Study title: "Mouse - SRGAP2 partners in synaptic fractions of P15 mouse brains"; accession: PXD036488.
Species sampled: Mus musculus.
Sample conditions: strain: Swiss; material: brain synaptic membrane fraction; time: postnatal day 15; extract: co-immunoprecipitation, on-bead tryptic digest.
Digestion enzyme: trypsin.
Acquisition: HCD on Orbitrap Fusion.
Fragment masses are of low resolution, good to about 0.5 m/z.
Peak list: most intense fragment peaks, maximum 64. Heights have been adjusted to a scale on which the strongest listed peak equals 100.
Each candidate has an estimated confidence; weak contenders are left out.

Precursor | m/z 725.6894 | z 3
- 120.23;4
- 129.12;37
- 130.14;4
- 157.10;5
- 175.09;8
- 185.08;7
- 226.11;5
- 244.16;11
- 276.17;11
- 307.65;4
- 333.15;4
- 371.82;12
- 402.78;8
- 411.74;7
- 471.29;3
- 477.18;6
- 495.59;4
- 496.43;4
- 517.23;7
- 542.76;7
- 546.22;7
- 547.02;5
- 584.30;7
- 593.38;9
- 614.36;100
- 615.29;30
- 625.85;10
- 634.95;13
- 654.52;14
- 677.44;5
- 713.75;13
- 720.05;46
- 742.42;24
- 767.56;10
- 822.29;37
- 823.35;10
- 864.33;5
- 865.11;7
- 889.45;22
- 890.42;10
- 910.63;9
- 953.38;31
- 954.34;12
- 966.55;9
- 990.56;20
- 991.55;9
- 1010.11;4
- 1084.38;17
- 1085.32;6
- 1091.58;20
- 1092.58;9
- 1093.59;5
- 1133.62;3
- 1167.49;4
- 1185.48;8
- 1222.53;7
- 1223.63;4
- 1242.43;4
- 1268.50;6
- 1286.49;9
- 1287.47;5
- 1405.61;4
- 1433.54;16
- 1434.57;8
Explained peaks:
614.36,y6
720.05,precursor-H2O+++
129.12,a1
822.29,b8
953.38,b9
615.29,y6 isotope
742.42,y7
889.45,y8
990.56,y9
1091.58,y10
1084.38,b10
1433.54,b13
634.95,b12-H2O++
371.82,y7++
954.34,b9 isotope
244.16,b2
890.42,y8 isotope
823.35,b8 isotope
966.55,y18++
1092.58,y10 isotope
1286.49,b12
593.38,b11++
991.55,y9 isotope
1185.48,b11
1434.57,b13 isotope
175.09,y1
411.74,b8++
1222.53,y11
546.22,y10++
584.30,b11-H2O++
517.23,y5
542.76,b10++
1268.50,b12-H2O
1085.32,b10 isotope
677.44,y12++
1287.47,b12 isotope
157.10,y1-H2O
226.11,b2-H2O
1010.11,y19++
307.65,y6++
1167.49,b11-H2O
333.15,y3
1223.63,y11 isotope
Proposed peptide: RSSSSSTEMMTTFKPALSAR 0.99
Formula: C89H151N27O32S2
Monoisotopic mass: 2174.0460 Da
Mass error: +0.2 ppm
Explained intensity: 82%
Backbone bonds with an ion: 12 of 19
Protein's organism: Mus musculus
Observed mass: 2174.046 Da